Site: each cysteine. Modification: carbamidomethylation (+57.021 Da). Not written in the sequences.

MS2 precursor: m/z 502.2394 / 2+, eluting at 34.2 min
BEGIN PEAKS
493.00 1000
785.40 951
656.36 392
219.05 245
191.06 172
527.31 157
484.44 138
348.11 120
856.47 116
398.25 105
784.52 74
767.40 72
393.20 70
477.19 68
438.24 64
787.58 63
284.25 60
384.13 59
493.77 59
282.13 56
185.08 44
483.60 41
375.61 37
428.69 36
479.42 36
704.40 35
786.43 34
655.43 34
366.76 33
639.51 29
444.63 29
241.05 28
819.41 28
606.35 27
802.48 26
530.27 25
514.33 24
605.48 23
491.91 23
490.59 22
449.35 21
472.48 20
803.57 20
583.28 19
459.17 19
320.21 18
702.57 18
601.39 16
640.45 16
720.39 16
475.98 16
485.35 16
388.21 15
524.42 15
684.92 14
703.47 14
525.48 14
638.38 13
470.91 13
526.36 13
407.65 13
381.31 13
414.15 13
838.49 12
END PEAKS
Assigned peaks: 493.00 [p-H2O++], 785.40 [y6], 656.36 [y5], 219.05 [b2], 191.06 [a2], 527.31 [y4], 348.11 [b3], 856.47 [y7], 398.25 [y3], 767.40 [y6-H2O], 393.20 [y6++], 477.19 [b4], 284.25 [y2], 185.08 [y1], 428.69 [y7++], 786.43 [y6 13C], 819.41 [b7], 606.35 [b5]
Peptide: FAEEENVR[Label:13C(6)15N(4)] [0.99]
PTMs: a heavy SILAC label on R8 | Monoisotopic mass: 1002.4646 Da | Error: -0.3 ppm | Measured neutral mass: 1002.464 Da | Residues whose order the peaks leave open: none

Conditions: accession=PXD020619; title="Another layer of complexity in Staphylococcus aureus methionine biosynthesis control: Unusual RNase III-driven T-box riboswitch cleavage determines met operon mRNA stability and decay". Taxon: Staphylococcus aureus subsp. aureus str. Newman. Peptides were produced with trypsin as the protease. For these spectra the fragmentation method was CID. Expect fragment mass errors of up to 0.5 m/z.